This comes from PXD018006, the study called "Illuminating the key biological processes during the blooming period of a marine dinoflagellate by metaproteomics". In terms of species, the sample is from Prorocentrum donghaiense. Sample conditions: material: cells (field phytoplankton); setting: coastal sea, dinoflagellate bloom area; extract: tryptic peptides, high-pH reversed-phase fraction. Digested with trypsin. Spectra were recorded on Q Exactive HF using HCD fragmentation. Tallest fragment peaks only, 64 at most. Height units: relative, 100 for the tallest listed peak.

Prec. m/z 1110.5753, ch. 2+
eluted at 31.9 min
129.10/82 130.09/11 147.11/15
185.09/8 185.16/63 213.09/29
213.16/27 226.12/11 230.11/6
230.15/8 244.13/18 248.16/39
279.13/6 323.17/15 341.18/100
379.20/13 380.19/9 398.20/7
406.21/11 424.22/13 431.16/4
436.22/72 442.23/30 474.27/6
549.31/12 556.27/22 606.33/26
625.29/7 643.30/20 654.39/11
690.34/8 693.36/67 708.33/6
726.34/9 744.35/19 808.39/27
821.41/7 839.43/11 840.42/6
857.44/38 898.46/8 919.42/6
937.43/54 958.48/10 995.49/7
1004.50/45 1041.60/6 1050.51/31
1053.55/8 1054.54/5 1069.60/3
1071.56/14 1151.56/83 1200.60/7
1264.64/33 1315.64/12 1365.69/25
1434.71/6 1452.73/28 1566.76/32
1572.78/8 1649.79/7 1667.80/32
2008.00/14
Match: IVPDKTNSTITIEDSGIGMTK
Probability: 0.99
Mods: none | Error: +0.2 ppm | Cleavages seen: 18 of 20 | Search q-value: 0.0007 | Measured neutral mass: 2219.136 Da | Residues the ladder does not order: I1-V2, P3-D4
Ions assigned:
- 129.10: y1-18
- 130.09: y1-17
- 147.11: y1
- 185.09: internal-PD-28
- 185.16: a2
- 213.09: internal-PD
- 213.16: b2
- 230.15: y2-18
- 244.13: internal-DK
- 248.16: y2
- 341.18: internal-PDK
- 379.20: y3
- 436.22: y4
- 442.23: internal-PDKT
- 549.31: y5
- 556.27: internal-PDKTN
- 606.33: y6
- 643.30: internal-PDKTNS
- 654.39: b6
- 693.36: y7
- 808.39: y8
- 898.46: y17^2+
- 919.42: y9-18
- 937.43: y9
- 995.49: y19-18^2+
- 1004.50: y19^2+
- 1050.51: y10
- 1069.60: b10
- 1151.56: y11
- 1264.64: y12
- 1365.69: y13
- 1434.71: y14-18
- 1452.73: y14
- 1566.76: y15
- 1649.79: y16-18
- 1667.80: y16
- 2008.00: y19